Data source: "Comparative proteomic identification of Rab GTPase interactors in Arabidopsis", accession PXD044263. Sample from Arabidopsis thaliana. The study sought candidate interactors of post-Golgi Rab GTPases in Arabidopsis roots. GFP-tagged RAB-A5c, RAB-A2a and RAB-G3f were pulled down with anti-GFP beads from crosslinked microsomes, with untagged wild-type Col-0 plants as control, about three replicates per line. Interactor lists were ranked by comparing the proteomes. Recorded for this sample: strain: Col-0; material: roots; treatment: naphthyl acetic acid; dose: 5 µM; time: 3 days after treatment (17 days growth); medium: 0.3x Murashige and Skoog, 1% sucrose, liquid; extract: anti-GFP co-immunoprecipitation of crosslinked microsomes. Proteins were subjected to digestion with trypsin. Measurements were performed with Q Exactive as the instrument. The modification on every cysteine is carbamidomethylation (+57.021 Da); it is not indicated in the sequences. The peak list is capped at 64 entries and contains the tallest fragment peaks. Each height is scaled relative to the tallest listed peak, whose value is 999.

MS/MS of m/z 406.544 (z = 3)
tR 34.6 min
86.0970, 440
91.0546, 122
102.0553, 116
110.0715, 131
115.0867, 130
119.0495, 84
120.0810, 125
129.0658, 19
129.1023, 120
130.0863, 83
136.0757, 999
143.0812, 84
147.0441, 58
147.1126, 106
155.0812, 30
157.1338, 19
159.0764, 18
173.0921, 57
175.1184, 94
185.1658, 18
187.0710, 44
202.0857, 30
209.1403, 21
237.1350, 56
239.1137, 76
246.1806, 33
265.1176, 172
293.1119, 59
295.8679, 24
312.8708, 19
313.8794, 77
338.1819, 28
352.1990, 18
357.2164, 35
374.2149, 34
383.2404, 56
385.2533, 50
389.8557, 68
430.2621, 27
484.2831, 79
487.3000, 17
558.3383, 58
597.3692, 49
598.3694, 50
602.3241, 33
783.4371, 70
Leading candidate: YEAAGELTHVK (secure)
Formula: C54H84N14O18 | Backbone bonds with an ion: 7 of 10 | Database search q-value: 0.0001 | Precursor neutral mass: 1216.610 Da | Stretches of unproven order: Y1-E2, G5-E6
Assigned peaks: 86.0970 -> immonium L/I, 102.0553 -> immonium E, 110.0715 -> immonium H, 115.0867 -> internal AA-CO, 129.0658 -> internal AG, 129.1023 -> y1-H2O, 130.0863 -> y1-NH3, 136.0757 -> immonium Y, 143.0812 -> internal AA, 147.1126 -> y1, 159.0764 -> internal GE-CO, 187.0710 -> internal GE, 209.1403 -> internal HV-CO, 237.1350 -> internal HV, 239.1137 -> internal TH, 246.1806 -> y2, 265.1176 -> a2, 293.1119 -> b2, 338.1819 -> internal THV, 352.1990 -> internal LTH, 383.2404 -> y3, 484.2831 -> y4, 597.3692 -> y5, 783.4371 -> y7